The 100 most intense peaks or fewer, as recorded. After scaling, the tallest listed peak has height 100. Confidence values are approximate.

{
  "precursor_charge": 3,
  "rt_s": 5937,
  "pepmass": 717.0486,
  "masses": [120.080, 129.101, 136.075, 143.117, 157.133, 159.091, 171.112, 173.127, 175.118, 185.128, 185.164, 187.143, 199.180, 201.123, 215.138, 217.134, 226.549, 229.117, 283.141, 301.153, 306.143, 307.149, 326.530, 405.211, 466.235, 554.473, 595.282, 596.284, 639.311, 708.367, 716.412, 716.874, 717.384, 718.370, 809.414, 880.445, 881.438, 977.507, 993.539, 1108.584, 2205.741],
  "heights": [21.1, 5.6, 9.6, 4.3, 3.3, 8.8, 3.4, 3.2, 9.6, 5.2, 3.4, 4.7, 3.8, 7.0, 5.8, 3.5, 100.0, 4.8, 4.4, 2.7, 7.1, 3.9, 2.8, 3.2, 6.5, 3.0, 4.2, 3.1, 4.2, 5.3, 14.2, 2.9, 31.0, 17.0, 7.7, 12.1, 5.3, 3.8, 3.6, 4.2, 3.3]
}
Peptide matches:
  TGFVPQGIGADLIATIEGFSR, probability 0.90
Formula: C97H153N25O30; Theoretical neutral mass: 2148.1215 Da; Mass error: +1.1 ppm; Intensity explained: 24%; Observed mass: 2148.124 Da; Stretches of unproven order: T1-F3, P5-L12, G18-S20
What each peak is:
120.080: imm(F)
880.445: y8
175.118: y1
809.414: y7
306.143: b3
466.235: y4
708.367: y6
283.141: int(PQG)
595.282: y5
993.539: y9
405.211: b4
596.284: y5 isotope

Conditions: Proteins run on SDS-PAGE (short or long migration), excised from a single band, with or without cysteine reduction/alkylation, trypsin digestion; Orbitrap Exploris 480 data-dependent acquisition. Conditions of this sample: material: tomb wall material. Enzyme used for proteolysis: trypsin. MS/MS on Orbitrap Exploris 480, fragmentation by HCD.